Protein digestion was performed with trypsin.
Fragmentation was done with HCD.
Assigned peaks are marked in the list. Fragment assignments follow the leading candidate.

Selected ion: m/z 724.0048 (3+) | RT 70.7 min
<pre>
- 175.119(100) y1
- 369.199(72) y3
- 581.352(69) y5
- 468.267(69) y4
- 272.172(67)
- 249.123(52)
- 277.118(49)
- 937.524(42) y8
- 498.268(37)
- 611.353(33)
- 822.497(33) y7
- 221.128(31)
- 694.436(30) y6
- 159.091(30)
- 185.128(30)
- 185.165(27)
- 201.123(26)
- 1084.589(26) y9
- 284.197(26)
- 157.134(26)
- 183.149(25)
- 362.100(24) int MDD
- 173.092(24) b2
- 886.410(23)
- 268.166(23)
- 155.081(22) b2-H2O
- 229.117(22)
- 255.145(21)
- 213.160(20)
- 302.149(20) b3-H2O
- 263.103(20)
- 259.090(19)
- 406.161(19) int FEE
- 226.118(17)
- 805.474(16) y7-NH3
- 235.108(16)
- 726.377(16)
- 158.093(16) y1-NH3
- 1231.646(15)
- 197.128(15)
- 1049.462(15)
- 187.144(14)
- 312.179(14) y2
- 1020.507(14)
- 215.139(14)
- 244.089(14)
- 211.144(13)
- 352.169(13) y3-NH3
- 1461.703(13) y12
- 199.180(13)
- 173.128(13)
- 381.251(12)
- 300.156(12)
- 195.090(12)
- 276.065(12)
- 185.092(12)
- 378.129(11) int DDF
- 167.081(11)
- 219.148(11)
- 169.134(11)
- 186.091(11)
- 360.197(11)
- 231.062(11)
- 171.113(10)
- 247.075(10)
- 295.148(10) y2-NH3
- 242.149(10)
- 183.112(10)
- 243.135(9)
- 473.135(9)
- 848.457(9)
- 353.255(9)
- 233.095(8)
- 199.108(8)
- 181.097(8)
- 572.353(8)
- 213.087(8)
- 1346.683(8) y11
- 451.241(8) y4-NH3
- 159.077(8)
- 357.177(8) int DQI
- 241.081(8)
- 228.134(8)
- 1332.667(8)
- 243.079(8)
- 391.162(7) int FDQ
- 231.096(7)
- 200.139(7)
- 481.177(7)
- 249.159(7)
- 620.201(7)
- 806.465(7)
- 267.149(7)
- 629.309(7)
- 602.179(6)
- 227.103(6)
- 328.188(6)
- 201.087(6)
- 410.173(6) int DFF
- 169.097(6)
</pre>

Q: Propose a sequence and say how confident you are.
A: {"ATFEEMDDFFDQIIVGHR": "near certain, 99%"}